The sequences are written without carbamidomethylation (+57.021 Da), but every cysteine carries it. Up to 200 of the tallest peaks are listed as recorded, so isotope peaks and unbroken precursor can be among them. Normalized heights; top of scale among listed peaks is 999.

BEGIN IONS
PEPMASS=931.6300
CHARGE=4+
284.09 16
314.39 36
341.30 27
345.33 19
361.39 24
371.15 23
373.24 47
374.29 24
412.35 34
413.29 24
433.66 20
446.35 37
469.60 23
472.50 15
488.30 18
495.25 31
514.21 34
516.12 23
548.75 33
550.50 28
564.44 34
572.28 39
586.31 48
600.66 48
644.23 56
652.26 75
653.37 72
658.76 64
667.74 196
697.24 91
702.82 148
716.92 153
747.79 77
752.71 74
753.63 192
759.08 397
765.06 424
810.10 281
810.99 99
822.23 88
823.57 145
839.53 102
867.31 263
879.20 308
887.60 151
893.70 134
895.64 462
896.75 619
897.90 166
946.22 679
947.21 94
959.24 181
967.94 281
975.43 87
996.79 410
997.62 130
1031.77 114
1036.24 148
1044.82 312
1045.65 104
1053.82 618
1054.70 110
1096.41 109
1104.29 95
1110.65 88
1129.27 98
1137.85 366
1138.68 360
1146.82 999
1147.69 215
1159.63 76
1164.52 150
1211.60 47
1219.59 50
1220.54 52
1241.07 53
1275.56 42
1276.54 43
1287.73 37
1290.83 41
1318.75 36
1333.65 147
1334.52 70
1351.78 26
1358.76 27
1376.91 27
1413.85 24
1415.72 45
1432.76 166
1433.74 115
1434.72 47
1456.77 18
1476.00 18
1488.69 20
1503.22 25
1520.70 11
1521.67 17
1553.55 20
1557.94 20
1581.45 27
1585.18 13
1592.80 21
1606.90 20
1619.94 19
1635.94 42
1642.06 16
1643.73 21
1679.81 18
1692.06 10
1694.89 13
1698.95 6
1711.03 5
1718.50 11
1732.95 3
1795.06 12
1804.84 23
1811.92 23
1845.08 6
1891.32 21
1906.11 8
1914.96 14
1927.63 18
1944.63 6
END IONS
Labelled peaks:
m/z 446.35: y5
m/z 823.57: y17^2+
m/z 895.64: y19^2+ +GS
m/z 946.22: y20^2+ +T
m/z 1053.82: y22^2+ +NT
m/z 702.82: y22^3+
m/z 1146.82: y23^2+ +W
m/z 765.06: y23^3+
m/z 975.43: b7
m/z 1104.29: b8 +E
m/z 1219.59: b9 +D
m/z 1276.54: b10 +G
m/z 1333.65: b11 +G
m/z 716.92: b12^2+ +V
m/z 810.10: b13^2+ +W
m/z 967.94: b16^2+ +NTT
m/z 1211.60: b22^2+
m/z 1503.22: b28^2+
m/z 371.15: y4-H2O
m/z 1110.65: y11-H2O
m/z 1520.70: b13-H3PO4
m/z 879.20: b25-H3PO4^3+
m/z 867.31: y18^2+ or b14^2+
m/z 996.79: y21^2+ or b17^2+
m/z 1031.77: b29^3+ or b18-NH3^2+
Possible peptides:
- HPS(+79.97)WEEEEDGGVWNTTGSQGSASSHNSASWGQGGK (85%)
- something unlisted (15%)
Calculated monoisotopic mass: 3722.4932 Da
Precursor mass error: -0.6 ppm
Explained intensity: 46%
Bonds covered: 13 of 34
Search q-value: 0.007
Stretches of unproven order: H1-E7, N14-T15, G17-S18, Q19-A22, S23-A28, S29-W30, G31-K35

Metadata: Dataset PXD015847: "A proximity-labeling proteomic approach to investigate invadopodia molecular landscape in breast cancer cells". The material is from Homo sapiens. Recorded for this sample: strain: MDA-MB-231; material: cells; extract: avidin pulldown of biotinylated proteins. Proteolytic enzyme: trypsin. MS instrument: LTQ Orbitrap Velos. Fragment masses are of low resolution, good to about 0.5 m/z.